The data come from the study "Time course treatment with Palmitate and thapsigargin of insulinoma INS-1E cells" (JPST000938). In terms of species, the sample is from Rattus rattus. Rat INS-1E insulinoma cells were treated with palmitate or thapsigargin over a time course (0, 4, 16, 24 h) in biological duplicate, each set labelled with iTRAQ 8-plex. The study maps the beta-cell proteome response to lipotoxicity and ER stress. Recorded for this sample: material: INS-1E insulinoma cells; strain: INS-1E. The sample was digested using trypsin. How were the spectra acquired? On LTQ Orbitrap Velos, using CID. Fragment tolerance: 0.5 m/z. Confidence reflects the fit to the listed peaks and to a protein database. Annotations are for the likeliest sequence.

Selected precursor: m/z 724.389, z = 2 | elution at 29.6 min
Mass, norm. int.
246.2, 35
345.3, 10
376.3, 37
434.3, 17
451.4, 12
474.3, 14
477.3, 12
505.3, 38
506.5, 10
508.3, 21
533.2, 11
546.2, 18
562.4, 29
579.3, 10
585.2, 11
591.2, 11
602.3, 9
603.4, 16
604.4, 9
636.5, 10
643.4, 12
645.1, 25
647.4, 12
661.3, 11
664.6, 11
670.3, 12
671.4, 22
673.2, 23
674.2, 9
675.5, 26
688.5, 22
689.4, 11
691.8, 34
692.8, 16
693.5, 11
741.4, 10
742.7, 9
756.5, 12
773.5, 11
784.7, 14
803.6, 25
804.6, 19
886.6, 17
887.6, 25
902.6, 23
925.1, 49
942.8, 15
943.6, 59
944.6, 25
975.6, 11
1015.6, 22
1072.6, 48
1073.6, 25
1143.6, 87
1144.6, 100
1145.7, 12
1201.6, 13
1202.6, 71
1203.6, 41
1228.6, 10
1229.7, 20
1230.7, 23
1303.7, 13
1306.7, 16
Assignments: {"y2 +AR": 246.2, "y5 +GQD": 546.2, "y7 +QV": 773.5, "y8 +L": 886.6, "y9 +G": 943.6, "y10 +E": 1072.6, "b1 +[+304.2054]-A": 376.3, "b2 +E": 505.3, "b3 +G": 562.4, "b4 +L": 675.5, "b5 +Q": 803.6, "b6 +V": 902.6, "b9 +GQD": 1202.6, "a2": 477.3, "a4": 647.4, "b2 isotope": 506.5, "y9 isotope": 944.6, "y10 isotope": 1073.6, "b9 isotope": 1203.6}
Best candidate: [+304.2054]-AEGLQVGQDAR
Reliability: 99%
Modified residues: an iTRAQ 8-plex tag on the N-terminus | Chemical formula: C53[13C]7H102N19[15N]O21 | Theoretical neutral mass: 1446.7734 Da | Intensity explained: 39% | Observed mass: 1446.763 Da | Order not fixed by the main ion series: G7-D9, A10-R11